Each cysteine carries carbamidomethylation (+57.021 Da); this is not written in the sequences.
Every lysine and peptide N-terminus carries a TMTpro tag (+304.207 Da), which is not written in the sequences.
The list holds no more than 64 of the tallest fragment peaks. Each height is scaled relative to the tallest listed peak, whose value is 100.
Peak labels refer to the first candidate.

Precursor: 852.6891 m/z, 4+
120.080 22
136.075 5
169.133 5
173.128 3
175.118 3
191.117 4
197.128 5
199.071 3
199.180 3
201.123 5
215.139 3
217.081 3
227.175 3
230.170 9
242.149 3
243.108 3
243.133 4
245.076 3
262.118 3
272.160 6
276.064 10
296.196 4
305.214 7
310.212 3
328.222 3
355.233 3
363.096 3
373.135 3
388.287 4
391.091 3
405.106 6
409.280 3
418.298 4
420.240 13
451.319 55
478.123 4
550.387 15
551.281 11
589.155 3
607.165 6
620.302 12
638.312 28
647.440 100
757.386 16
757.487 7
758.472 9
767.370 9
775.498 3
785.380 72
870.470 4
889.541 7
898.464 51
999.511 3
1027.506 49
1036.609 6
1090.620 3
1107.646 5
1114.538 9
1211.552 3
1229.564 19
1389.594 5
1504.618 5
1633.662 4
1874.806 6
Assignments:
451.32 → y1 +K
550.39 → y2 +V
647.44 → y3 +P
775.50 → y4 +Q
889.54 → y5 +N
1036.61 → y6 +F
1107.65 → y7 +A
420.24 → b1 +D
551.28 → b2 +M
638.31 → b3 +S
785.38 → b4 +F
898.46 → b5 +L
1027.51 → b6 +E
1114.54 → b7 +S
1229.56 → b8 +D
1389.59 → b9 +C
1504.62 → b10 +D
1633.66 → b11 +E
1874.81 → b13 +QL
757.49 → y4-H2O
758.47 → y4-NH3
1090.62 → y7-NH3
620.30 → b3-H2O
767.37 → b4-H2O
1211.55 → b8-H2O
757.39 → a4
870.47 → a5
999.51 → a6
169.13 → int PV-CO
173.13 → int TV-CO
197.13 → int PV
199.07 → int ES-H2O
199.18 → int LL-CO
201.12 → int TV
215.14 → int IT
217.08 → int ES
227.18 → int LL
242.15 → int QL
243.11 → int NQ
243.13 → int LE
245.08 → int DE
262.12 → int FN
272.16 → int TVA
276.06 → int DC
310.21 → int LIT-H2O
328.22 → int LIT
355.23 → int QLL
363.10 → int SDC
373.14 → int DEQ
391.09 → int DCD
405.11 → int CDE
478.12 → int SDCD
120.08 → immonium F
305.21 → whole tag
Proposed sequence: DMSFLESDCDEQLLITVAFNQPVK (confidence 99%)
PTMs: only the fixed ones
Monoisotopic mass: 3406.7286 Da
Error: -0.4 ppm
Intensity explained: 93%
Backbone bonds with an ion: 19 of 23
Protein match: Thioredoxin-like protein 1 (Txnl1, Q8CDN6)
Protein positions: 153-176
Protein's organism: Mus musculus
Order not fixed by the main ion series: Q12-L13, L14-V17

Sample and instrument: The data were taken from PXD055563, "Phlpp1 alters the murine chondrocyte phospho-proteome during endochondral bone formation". The biological material was derived from Mus musculus. The sample: material: chondrocytes; extract: total protein (unenriched); fraction: 03. Protease: trypsin. Note that the instrument was Orbitrap Fusion Lumos.